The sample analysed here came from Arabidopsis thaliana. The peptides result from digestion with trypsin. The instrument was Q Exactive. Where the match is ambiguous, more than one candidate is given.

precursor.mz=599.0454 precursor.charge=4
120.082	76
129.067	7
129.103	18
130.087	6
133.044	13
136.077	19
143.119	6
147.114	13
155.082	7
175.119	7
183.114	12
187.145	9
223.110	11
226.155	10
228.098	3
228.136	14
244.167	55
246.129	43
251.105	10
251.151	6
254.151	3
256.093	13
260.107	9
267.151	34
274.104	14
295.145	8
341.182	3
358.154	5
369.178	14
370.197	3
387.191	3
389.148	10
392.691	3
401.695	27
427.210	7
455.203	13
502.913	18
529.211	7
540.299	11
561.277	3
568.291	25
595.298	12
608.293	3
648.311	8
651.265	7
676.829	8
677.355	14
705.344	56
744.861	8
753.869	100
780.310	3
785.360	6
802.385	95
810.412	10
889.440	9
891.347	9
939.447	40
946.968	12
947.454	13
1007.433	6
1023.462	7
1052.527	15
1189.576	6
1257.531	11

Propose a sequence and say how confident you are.
#1 GAVC[Carbamidomethyl]LDGTLPGYHLHPGSGSGANR | 99%

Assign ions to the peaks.
175.119 -> y1; 561.277 -> y6; 648.311 -> y7; 802.385 -> y9; 401.695 -> y9 2+; 939.447 -> y10; 1052.527 -> y11; 1189.576 -> y12; 595.298 -> y12 2+; 676.829 -> y13 2+; 705.344 -> y14 2+; 753.869 -> y15 2+; 502.913 -> y15 3+; 810.412 -> y16 2+; 889.440 -> y18 2+; 946.968 -> y19 2+; 129.067 -> b2; 228.136 -> b3; 785.360 -> y9-NH3; 392.691 -> y9-H2O 2+; 744.861 -> y15-H2O 2+; 155.082 -> internal-PG; 251.151 -> internal-HL; 256.093 -> internal-DGT-H2O; 260.107 -> internal-VC[Carbamidomethyl]; 274.104 -> internal-DGT; 358.154 -> internal-GYH; 387.191 -> internal-LDGT; 389.148 -> internal-C[Carbamidomethyl]LD; 455.203 -> internal-PGYH; 568.291 -> internal-PGYHL; 133.044 -> imm(C(cam)); 136.077 -> imm(Y)

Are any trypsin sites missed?
Zero missed sites.

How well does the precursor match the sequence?
We calculate m/z 599.0408, so the error is +7.6 ppm.

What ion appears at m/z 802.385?
The identity of the m/z 802.385 peak is y9: the last 9 residues (PGSGSGANR), charge 1+.